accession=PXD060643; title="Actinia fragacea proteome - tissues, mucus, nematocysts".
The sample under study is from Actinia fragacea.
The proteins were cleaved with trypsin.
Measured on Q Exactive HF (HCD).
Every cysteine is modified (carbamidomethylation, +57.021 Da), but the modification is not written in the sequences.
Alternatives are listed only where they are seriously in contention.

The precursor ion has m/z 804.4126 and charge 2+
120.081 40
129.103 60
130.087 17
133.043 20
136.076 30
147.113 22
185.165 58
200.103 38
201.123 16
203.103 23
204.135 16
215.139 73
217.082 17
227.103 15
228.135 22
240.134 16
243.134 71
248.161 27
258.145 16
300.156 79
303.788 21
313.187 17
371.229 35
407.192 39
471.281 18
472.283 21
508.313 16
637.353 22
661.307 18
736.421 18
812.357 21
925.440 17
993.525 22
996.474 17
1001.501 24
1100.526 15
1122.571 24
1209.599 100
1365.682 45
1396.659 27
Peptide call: IEGVSEEQVEFLTK
Reliability: very high, 99%
Modified residues: none | Mass error: +1.0 ppm | Explained intensity: 56% | Bond coverage: 10 of 13 | Protein match: Uncharacterized protein LOC116289999 (LOC116289999, A0A6P8HJQ9) | Protein positions: 227-240
Matched peaks:
147.113,y1+
248.161,y2+
508.313,y4+
637.353,y5+
736.421,y6+
993.525,y8+
1122.571,y9+
1209.599,y10+
1365.682,y12+
243.134,b2+
300.156,b3+
129.103,y1-H2O+
130.087,y1-NH3+
215.139,a2+
217.082,int SE
228.135,int QV
120.081,imm(F)